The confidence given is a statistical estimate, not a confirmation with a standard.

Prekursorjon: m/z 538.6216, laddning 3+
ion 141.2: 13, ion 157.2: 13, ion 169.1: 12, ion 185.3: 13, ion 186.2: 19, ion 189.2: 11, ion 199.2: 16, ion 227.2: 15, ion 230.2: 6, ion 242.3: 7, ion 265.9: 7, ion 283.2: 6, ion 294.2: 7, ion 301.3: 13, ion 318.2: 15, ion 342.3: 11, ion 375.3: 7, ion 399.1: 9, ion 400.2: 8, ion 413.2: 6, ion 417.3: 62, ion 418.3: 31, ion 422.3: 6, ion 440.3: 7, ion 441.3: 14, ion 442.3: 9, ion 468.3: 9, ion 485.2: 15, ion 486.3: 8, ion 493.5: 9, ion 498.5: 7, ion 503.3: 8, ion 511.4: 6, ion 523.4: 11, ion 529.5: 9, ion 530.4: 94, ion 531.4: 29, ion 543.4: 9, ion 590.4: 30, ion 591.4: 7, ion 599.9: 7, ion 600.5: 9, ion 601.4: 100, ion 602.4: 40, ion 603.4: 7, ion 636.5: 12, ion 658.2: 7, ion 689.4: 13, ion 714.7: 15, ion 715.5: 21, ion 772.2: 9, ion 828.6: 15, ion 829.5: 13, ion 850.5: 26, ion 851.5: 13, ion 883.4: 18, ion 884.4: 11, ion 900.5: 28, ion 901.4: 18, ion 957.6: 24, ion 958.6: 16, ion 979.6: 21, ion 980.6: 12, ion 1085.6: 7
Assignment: ANDDLKENIAIVER[Methyl] (0.70); else ANDDLKENIAIVE[Methyl]R (0.20)
Localization is not certain.
Measured neutral mass: 1612.843 Da
Ions assigned for the leading candidate: 169.1 b(2)-17, 186.2 b(2), 189.2 y(1), 265.9 y(4)^2, 283.2 b(3)-18, 301.3 b(3) or y(5)^2, 318.2 y(2), 417.3 y(3), 498.5 b(9)-18^2, 511.4 b(5)-18, 530.4 y(4), 531.4 y(4) M+1, 590.4 b(11)-18^2, 601.4 y(5), 602.4 y(5) M+1, 772.2 y(13)^2, 828.6 y(7), 900.5 b(8), 901.4 b(8) M+1, 957.6 y(8), 958.6 y(8) M+1, 1085.6 y(9)

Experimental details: The specimen is from Homo sapiens. Conditions of this sample: material: skeletal muscle biopsy; clinical group: healthy (no neuromuscular disorder); extract: whole tissue protein lysate, tryptic digest. For digestion, trypsin was used. The instrument in this experiment was Orbitrap Fusion Lumos; ions were fragmented by HCD. Low-resolution MS/MS; allow 0.5 m/z on fragment masses.